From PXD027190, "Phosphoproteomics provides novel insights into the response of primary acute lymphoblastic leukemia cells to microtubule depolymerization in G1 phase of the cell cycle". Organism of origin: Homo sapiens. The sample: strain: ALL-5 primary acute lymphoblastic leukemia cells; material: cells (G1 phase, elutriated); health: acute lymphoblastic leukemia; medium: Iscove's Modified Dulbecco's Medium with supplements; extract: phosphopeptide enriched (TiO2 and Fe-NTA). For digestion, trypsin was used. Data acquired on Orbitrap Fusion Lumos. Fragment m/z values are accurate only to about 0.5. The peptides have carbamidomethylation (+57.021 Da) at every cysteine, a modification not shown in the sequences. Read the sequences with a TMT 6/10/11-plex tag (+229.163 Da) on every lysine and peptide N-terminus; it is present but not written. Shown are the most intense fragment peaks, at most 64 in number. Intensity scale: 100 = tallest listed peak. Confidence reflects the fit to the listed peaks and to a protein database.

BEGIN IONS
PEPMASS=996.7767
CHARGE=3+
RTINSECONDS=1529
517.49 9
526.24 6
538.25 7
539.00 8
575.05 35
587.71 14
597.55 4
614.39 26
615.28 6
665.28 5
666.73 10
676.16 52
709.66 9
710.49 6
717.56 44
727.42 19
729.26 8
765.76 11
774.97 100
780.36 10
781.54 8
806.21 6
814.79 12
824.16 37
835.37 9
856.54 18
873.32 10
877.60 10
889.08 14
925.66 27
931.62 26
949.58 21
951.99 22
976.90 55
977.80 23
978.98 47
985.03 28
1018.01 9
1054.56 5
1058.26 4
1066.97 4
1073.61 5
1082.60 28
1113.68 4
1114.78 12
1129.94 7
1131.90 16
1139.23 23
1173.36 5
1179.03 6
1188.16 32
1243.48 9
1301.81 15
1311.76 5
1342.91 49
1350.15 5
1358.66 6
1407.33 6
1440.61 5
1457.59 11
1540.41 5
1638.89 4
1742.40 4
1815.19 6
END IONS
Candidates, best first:
  SQTTTERDS(+79.97)DTDVEEEELPVENR, 0.50
  SQTTTERDSDT(+79.97)DVEEEELPVENR, 0.30
  S(+79.97)QTTTERDSDTDVEEEELPVENR, 0.05
The peaks do not settle the modification site.
Protein match: Mediator of DNA damage checkpoint protein 1 (MDC1, Q14676)
Protein's organism: Homo sapiens
Assigned peaks (first sequence):
614.39	y5
727.42	y6
856.54	y7
1114.78	y9
1457.59	y12
729.26	y12++
780.36	y13++
877.60	b6
575.05	b8++
824.16	b12++
873.32	b13++
1066.97	b16++
1131.90	b17++
1188.16	b18++
1440.61	y12-NH3
1173.36	y20-H3PO4++
666.73	b10-H3PO4++
717.56	b11-H3PO4++
774.97	b12-H3PO4++
889.08	b14-H3PO4++
1018.01	b16-H3PO4++
1082.60	b17-H3PO4++
1139.23	b18-H3PO4++
1179.03	b18-H2O++
1301.81	b21-H3PO4++
1358.66	b22-H3PO4++
517.49	b7++ or y4
615.28	y5 13C